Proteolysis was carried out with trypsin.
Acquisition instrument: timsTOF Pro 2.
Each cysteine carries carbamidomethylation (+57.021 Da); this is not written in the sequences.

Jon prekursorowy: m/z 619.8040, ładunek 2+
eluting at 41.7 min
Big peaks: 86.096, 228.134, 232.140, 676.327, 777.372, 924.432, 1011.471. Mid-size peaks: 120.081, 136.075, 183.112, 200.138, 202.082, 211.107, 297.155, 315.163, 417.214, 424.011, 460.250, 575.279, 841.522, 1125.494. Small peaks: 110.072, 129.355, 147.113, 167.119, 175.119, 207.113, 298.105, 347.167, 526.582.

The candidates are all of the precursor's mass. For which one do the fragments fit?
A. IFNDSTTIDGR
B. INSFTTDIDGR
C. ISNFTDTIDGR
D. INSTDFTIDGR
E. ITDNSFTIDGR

Chosen: B (INSFTTDIDGR).

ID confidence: 0.99
Fragment matches: immonium L/I 86.096, immonium F 120.081, y1 175.119, a2 200.138, int NS 202.082, b2-17 211.107, b2 228.134, y2 232.140, b3-18 297.155, b3 315.163, y3 347.167, y4 460.250, y5 575.279, y6 676.327, y7 777.372, y8 924.432, y9 1011.471